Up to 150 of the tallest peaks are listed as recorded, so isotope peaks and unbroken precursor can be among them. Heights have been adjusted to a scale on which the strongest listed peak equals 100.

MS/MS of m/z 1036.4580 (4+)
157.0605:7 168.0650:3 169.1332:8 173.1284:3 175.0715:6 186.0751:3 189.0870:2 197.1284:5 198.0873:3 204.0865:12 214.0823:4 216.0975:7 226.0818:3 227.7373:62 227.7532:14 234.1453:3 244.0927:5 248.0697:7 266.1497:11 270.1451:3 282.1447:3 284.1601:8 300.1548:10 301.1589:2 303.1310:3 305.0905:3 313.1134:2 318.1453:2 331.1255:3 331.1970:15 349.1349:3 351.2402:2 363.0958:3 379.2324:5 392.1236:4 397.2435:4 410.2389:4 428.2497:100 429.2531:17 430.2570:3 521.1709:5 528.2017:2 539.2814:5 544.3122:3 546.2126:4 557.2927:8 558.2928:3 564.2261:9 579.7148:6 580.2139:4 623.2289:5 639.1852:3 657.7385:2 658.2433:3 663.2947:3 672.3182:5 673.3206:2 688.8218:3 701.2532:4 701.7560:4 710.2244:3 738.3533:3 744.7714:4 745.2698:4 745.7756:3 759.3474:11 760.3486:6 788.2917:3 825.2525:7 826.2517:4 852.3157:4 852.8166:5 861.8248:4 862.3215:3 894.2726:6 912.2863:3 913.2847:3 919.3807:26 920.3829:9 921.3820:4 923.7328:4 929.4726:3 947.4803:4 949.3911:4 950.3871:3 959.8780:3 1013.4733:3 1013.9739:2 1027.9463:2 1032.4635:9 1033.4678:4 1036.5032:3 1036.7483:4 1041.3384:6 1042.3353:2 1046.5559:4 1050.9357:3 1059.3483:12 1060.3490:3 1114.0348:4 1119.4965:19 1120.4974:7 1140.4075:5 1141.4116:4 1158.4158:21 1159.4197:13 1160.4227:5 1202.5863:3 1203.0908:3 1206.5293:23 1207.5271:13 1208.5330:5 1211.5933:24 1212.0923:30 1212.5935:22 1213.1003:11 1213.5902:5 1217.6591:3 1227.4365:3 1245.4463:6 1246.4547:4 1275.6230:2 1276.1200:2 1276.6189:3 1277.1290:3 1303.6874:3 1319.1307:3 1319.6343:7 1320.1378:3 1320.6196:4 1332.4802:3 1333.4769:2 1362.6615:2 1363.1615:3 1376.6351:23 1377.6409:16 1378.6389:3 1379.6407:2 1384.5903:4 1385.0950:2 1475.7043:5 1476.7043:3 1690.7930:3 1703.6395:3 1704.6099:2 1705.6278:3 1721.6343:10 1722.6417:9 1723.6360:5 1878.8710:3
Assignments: y2 +SK = 234.1453, y3 +P = 331.1970, y4 +P = 428.2497, y5 +E = 557.2927, y6 +D = 672.3182, y7 +S = 759.3474, y8 +C[Carbamidomethyl] = 919.3807, y9 +L = 1032.4635, y10 +S = 1119.4965, y11 +S = 1206.5293, y13 +GL = 1376.6351, y13^2 = 688.8218, y14 +V = 1475.7043, y14^2 = 738.3533, y16 +SQ = 1690.7930, y18 +ST = 1878.8710, y19^2 +F = 1013.4733, y23^2 = 1211.5933, y24^2 +Q = 1275.6230, y25^2 +S = 1319.1307, y26^2 +S = 1362.6615, b2 +SC[Carbamidomethyl] = 248.0697, b3 +G = 305.0905, b4 +S = 392.1236, b6 +SC[Carbamidomethyl] = 639.1852, b7 +A = 710.2244, b8 +D = 825.2525, b9 +S = 912.2863, b10 +F = 1059.3483, b11 +V = 1158.4158, b12 +S = 1245.4463, b13 +S = 1332.4802, b17 = 1721.6343, y4-H2O = 410.2389, y5-H2O = 539.2814, y5-H2O^2 = 270.1451, y23-H2O^2 = 1202.5863, b9-H2O = 894.2726, b10-H2O = 1041.3384, b11-H2O = 1140.4075, b12-H2O = 1227.4365, b17-H2O = 1703.6395, b17-NH3 = 1704.6099, internal-SS-H2O = 157.0605, internal-PV-CO = 169.1332, internal-SS = 175.0715, internal-ST = 189.0870, internal-PV = 197.1284, internal-SQ-H2O = 198.0873, internal-SQ = 216.0975, internal-PVS-H2O = 266.1497, internal-PPS = 282.1447, internal-PVS = 284.1601, internal-SSQ = 303.1310, internal-SSSS = 349.1349, internal-C[Carbamidomethyl]SD = 363.0958, internal-PVSI = 397.2435, internal-PVSIF = 544.3122, y4 M+1 = 429.2531, y4 M+2 = 430.2570, y5 M+1 = 558.2928, y6 M+1 = 673.3206, y7 M+1 = 760.3486, b8 M+1 = 826.2517, b9 M+1 = 913.2847, y8 M+1 = 920.3829, y8 M+2 = 921.3820, y19^2 M+1 = 1013.9739, y9 M+1 = 1033.4678, b10-H2O M+1 = 1042.3353, b10 M+1 = 1060.3490, y10 M+1 = 1120.4974, b11-H2O M+1 = 1141.4116, b11 M+1 = 1159.4197, b11 M+2 = 1160.4227, y23-H2O^2 M+1 = 1203.0908, y11 M+1 = 1207.5271, y11 M+2 = 1208.5330, y23^2 M+1 = 1212.0923, y23^2 M+2 = 1212.5935, y23^2 M+3 = 1213.1003, b12 M+1 = 1246.4547, y24^2 M+1 = 1276.1200, y24^2 M+2 = 1276.6189, y24^2 M+3 = 1277.1290, y25^2 M+1 = 1319.6343, y25^2 M+2 = 1320.1378, b13 M+1 = 1333.4769, y26^2 M+1 = 1363.1615, y13 M+1 = 1377.6409, y13 M+2 = 1378.6389, y13 M+3 = 1379.6407, y14 M+1 = 1476.7043, b17-NH3 M+1 = 1705.6278, b17 M+1 = 1722.6417, b17 M+2 = 1723.6360
Peptide matches:
#1 SC[Carbamidomethyl]GSSC[Carbamidomethyl]ADSFVSSSSSQPVSIFSTSQVGLSSLC[Carbamidomethyl]SDEPPSK, almost certain
PTMs: carbamidomethylation on C2, carbamidomethylation on C6 and carbamidomethylation on C33 | Chemical formula: C169H268N46O69S3 | Theoretical neutral mass: 4141.8038 Da | Error: -0.2 ppm | Bonds covered: 30 of 39 | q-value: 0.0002 | Order not shown by the fragments: S1-C2, S5-C6, P18-I21, S23-T24, S25-Q26, G28-L29, S39-K40

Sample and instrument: The sample was digested using trypsin. Fragmentation = HCD.